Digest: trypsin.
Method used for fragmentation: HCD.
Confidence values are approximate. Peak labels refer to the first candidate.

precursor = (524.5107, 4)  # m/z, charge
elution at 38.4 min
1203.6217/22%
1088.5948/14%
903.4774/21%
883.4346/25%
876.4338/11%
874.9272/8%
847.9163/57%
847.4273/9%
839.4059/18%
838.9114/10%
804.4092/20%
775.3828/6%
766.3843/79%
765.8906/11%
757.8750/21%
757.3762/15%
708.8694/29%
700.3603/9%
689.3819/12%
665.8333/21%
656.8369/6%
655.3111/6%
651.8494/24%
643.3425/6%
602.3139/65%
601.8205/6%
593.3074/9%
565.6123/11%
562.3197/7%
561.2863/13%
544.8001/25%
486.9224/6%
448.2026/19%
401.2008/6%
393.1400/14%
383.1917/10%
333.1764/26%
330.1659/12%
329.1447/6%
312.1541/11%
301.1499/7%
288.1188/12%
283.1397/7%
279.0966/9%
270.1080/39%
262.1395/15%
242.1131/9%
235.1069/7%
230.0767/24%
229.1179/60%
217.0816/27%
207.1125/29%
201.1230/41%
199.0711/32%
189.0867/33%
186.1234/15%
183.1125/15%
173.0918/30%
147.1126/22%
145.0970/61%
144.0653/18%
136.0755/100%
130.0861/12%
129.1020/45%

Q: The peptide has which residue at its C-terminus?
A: It is lysine (K).

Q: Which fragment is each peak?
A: {"y1 +K": 147.1126, "y2 +D": 262.1395, "y3 +A": 333.1764, "y4 +D": 448.2026, "y5 +L": 561.2863, "y6 +K": 689.3819, "y7 +D": 804.4092, "y8 +V": 903.4774, "y10 +GK": 1088.5948, "y10²⁺": 544.8001, "y11 +N[Deamidated]": 1203.6217, "y11²⁺": 602.3139, "y12²⁺ +V": 651.8494, "y13²⁺ +N": 708.8694, "y14²⁺ +N[Deamidated]": 766.3843, "y15²⁺ +Y": 847.9163, "y15³⁺": 565.6123, "y16²⁺ +A": 883.4346, "b2 +ID": 229.1179, "b3 +T": 330.1659, "b4 +A": 401.2008, "y1-H2O": 129.1020, "y1-NH3": 130.0861, "y11-H2O²⁺": 593.3074, "y13-NH3²⁺": 700.3603, "y14-H2O²⁺": 757.3762, "y14-NH3²⁺": 757.8750, "y15-H2O²⁺": 838.9114, "y15-NH3²⁺": 839.4059, "y16-NH3²⁺": 874.9272, "b3-H2O": 312.1541, "b4-H2O": 383.1917, "a2": 201.1230, "int(TA-CO)": 145.0970, "int(TA)": 173.0918, "int(GK)": 186.1234, "int(DT-CO)": 189.0867, "int(DT-H2O)": 199.0711, "int(AY-CO)": 207.1125, "int(DT)": 217.0816, "int(N[Deamidated]N)": 230.0767, "int(AY)": 235.1069, "int(DTA-H2O)": 270.1080, "int(YN[Deamidated])": 279.0966, "int(DTA)": 288.1188, "int(N[Deamidated]GK)": 301.1499, "int(N[Deamidated]NV)": 329.1447, "int(YN[Deamidated]N)": 393.1400, "immonium Y": 136.0755}

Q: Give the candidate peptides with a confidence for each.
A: IDTAYN[Deamidated]NVN[Deamidated]GKVDKLDADK (90%) / IDTAYNN[Deamidated]VN[Deamidated]GKVDKLDADK (5%)
Positional isomers that this scan does not fully resolve.

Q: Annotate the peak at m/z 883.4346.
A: The ion y16²⁺ gives the peak at m/z 883.4346; it corresponds to the last 16 residues (AYNNVNGKVDKLDADK), charge 2+.

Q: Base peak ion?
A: Peak at m/z 136.0755, assigned immonium Y: the immonium ion of tyrosine.

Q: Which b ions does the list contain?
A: b2, b3 and b4.